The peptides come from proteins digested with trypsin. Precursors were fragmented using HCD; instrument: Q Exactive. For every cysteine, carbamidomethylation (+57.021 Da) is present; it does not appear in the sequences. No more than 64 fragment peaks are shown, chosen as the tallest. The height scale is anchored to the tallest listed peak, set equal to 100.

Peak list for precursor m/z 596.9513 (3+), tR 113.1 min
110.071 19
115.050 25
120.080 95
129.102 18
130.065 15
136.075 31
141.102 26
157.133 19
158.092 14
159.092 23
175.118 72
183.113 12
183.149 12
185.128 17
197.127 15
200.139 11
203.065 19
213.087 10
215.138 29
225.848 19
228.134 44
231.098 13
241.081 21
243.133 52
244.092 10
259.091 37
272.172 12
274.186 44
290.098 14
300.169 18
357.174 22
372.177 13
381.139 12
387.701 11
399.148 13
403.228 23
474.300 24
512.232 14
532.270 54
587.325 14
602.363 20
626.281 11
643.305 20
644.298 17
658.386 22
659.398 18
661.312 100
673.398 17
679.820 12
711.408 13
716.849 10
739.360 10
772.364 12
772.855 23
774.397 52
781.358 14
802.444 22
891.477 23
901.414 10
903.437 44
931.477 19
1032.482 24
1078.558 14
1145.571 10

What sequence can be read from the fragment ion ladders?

The precursor at m/z 596.9513, charge 3+, has a neutral mass of 1787.832 Da.

Reading the y ions from the C-terminus, with water plus a proton (19.018) as the start:
y1 175.118: +156.100 = R
y2 274.186: +99.068 = V
y3 403.228: +129.042 = E
y4 532.270: +129.042 = E
y5 661.312: +129.042 = E
y6 774.397: +113.085 = L/I
y7 903.437: +129.040 = E
y8 1032.482: +129.045 = E
y9 1145.571: +113.089 = L/I
Step from the last y ion to MH+: 643.27 = a stretch of undetermined residues

From a start of one proton (1.007), the b ions read from the N-terminal end:
b ion 115.050: +114.043 = maybe N, or G + G
b ion 228.134: +113.084 = L/I
b ion 357.174: +129.040 = E

Given the precursor mass, the b ion at 357.174 and the y ion at 1145.571 break bonds that are 287.10 apart: a stretch of undetermined residues

Sequence with mass gaps: [114.043]LE[287.10]LEELEEEVR. Each L may be isoleucine.

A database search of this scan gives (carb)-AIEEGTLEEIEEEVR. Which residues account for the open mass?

114.043 Da is (carb)-A, whose residues add up to 114.043.
287.10 Da is EGT, whose residues add up to 287.112.
Whole peptide: calculated 1787.843 Da, measured 1787.832.

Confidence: very likely, 85%
Matched peaks: b1 = 115.050; y1-NH3 = 158.092; y1 = 175.118; TL-H2O internal = 197.127; a2 = 200.139; TL internal = 215.138; b2 = 228.134; EE-CO internal = 231.098; EE-H2O internal = 241.081; IE internal = 243.133; EE internal = 259.091; y2 = 274.186; b3 = 357.174; IEE internal = 372.177; y6 2+ = 387.701; y3 = 403.228; y4 = 532.270; b6-H2O = 626.281; y5-H2O = 643.305; y5 = 661.312; y12 2+ = 716.849; b7-H2O = 739.360; y13-H2O 2+ = 772.364; y13-NH3 2+ = 772.855; y6 = 774.397; y13 2+ = 781.358; y7 = 903.437; y8 = 1032.482; y9 = 1145.571